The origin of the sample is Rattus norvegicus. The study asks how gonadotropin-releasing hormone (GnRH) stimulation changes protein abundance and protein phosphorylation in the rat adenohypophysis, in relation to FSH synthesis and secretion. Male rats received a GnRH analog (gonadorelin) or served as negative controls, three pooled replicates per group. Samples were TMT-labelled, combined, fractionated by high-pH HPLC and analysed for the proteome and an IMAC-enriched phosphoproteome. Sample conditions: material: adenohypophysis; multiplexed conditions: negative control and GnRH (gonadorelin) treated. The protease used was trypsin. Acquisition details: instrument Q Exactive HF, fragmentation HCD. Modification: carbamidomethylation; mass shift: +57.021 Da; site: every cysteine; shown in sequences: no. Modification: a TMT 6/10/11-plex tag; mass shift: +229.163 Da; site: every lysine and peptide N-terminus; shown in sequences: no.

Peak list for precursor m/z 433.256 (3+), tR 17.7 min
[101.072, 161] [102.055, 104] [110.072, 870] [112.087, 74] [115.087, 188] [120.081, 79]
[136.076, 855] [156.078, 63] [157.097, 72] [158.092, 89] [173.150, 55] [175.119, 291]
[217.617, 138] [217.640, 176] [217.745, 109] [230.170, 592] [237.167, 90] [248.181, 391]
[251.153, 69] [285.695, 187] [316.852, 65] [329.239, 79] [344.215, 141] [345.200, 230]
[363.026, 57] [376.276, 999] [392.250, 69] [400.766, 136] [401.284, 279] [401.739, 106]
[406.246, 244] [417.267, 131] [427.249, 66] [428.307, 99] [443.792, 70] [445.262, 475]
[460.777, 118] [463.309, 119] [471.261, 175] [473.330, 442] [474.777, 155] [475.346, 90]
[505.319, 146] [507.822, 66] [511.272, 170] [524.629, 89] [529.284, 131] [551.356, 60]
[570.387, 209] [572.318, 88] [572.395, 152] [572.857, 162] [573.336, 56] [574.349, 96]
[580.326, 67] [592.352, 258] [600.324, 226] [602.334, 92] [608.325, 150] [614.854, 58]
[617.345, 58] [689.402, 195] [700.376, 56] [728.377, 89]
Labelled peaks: 376.276 -> y1 | 473.330 -> y2 | 237.167 -> y2 2+ | 570.387 -> y3 | 285.695 -> y3 2+ | 345.200 -> b1 | 529.284 -> b3 | 600.324 -> b4 | 728.377 -> b5 | 511.272 -> b3-H2O | 427.249 -> parent-H2O 3+ | 101.072 -> Q immonium | 230.170 -> tag ion
Leading candidate: DPSAQPPK
Match confidence: very strong
Modifications: only the fixed ones; Chemical formula: C52[13C]8H98N12[15N]2O17; Monoisotopic mass: 1296.7443 Da; Share of listed intensity explained: 31%; Bond coverage: 6 of 7; Neutral mass: 1296.746 Da; Order taken from the database: P2-S3